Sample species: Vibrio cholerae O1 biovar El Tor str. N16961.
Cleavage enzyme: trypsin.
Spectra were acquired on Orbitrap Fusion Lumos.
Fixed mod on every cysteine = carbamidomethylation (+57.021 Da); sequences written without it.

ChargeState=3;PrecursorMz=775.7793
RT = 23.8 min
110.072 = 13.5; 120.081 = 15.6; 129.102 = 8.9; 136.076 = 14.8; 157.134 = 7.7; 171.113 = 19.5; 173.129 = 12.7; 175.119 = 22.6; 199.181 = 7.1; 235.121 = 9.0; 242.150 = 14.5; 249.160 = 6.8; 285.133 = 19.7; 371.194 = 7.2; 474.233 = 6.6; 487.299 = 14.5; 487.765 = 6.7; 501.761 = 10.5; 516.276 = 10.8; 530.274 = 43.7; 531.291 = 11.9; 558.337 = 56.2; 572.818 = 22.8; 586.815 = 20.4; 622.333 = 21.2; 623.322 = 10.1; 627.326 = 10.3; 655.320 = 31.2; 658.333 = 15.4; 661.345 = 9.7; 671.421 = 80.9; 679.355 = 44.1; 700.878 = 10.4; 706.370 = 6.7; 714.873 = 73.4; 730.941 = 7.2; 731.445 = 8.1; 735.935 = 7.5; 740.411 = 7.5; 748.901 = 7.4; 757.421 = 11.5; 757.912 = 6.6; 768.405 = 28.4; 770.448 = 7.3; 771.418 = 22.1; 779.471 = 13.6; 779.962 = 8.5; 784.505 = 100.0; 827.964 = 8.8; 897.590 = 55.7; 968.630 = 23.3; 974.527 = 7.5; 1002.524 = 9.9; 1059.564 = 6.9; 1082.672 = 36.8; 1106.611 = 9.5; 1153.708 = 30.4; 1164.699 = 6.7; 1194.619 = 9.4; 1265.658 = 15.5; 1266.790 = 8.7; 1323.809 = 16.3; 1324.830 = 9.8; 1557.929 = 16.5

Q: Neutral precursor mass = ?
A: In daltons, 2324.316, from (m/z − 1.00728) × 3.

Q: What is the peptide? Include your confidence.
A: {"IGAEFHLPHGLANALLIANVVR": 0.99}

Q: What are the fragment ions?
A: 784.505 = y7+, 671.421 = y6+, 714.873 = b14++, 558.337 = y5+, 897.590 = y8+, 679.355 = b13++, 530.274 = b10++, 1082.672 = y10+, 655.320 = b6+, 1153.708 = y11+, 768.405 = b7+, 968.630 = y9+, 175.119 = y1+, 771.418 = b15++, 622.333 = b12++, 586.815 = b11++, 285.133 = int(FH), 171.113 = b2+, 1557.929 = y15+, 1323.809 = y13+, 120.081 = F immonium, 242.150 = b3+, 487.299 = y4+, 779.471 = y15++, 110.072 = H immonium, 501.761 = b9++, 627.326 = a6+, 1002.524 = b9+, 235.121 = int(PH), 827.964 = b16++, 1266.790 = y12+, 731.445 = y14++ M+1, 740.411 = a7+, 974.527 = a9+, 371.194 = b4+, 730.941 = y14++

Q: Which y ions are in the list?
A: y1, y4, y5, y6, y7, y8, y9, y10, y11, y12, y13, y14 and y15.